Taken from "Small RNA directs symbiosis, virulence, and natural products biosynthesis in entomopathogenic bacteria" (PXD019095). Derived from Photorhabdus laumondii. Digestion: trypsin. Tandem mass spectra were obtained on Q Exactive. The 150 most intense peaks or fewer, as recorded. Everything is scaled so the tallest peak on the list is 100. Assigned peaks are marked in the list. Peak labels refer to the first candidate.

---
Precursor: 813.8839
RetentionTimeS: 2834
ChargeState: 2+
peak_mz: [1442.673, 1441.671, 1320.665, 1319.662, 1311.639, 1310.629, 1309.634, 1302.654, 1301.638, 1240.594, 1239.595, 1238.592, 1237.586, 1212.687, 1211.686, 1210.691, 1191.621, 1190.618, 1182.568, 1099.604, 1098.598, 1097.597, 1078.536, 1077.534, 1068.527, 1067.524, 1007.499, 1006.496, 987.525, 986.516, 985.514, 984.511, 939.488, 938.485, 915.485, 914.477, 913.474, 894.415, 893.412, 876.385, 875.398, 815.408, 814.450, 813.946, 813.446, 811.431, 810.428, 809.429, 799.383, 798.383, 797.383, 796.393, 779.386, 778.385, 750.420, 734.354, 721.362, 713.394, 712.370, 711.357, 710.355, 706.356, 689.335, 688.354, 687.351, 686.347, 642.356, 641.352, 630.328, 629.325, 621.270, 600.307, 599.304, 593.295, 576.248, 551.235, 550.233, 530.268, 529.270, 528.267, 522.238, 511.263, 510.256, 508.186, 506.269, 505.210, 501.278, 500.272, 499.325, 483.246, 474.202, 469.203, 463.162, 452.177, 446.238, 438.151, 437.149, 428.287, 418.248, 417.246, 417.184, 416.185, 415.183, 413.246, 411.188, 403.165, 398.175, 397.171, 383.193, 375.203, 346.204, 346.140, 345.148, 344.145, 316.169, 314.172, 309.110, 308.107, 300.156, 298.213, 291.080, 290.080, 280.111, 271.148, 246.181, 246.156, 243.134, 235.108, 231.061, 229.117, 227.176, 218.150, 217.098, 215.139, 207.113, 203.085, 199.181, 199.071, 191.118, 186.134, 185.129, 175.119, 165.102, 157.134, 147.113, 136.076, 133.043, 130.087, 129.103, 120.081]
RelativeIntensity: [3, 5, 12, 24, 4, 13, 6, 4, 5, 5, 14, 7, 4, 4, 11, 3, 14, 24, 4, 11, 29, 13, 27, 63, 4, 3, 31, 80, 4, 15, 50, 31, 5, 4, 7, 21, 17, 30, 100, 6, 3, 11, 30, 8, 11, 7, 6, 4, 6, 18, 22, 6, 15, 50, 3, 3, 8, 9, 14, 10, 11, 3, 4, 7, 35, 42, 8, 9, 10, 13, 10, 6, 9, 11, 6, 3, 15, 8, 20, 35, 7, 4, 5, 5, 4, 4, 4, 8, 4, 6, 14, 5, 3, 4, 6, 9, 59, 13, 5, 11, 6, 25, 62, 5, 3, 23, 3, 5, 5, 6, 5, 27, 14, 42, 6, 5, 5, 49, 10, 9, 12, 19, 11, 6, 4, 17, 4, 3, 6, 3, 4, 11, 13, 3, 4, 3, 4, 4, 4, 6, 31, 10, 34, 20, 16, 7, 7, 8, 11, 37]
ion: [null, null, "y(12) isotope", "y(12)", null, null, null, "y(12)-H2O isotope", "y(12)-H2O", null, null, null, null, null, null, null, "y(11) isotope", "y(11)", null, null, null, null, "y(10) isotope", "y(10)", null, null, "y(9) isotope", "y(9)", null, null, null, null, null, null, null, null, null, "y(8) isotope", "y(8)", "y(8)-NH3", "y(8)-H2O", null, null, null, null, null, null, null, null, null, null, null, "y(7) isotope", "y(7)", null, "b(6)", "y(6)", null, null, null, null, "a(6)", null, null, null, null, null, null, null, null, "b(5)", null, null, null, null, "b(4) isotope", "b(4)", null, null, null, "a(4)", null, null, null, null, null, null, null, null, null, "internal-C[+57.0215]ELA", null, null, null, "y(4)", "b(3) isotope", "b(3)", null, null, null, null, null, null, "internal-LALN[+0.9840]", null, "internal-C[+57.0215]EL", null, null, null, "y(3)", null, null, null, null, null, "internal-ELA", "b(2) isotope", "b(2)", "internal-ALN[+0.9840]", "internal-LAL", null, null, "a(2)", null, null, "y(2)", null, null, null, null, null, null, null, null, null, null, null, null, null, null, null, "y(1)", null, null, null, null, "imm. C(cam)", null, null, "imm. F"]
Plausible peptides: {"FC[+57.0215]ELALN[+0.9840]GQFAEAR": "99%"}
Modifications: carbamidomethylation on C2 and deamidation on N7; Formula: C71H107N19O23S; Calculated mass: 1625.7508 Da; Precursor mass error: +1.5 ppm; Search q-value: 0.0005; Protein: 4-hydroxy-tetrahydrodipicolinate synthase (dapA, A0A6L9JHR6)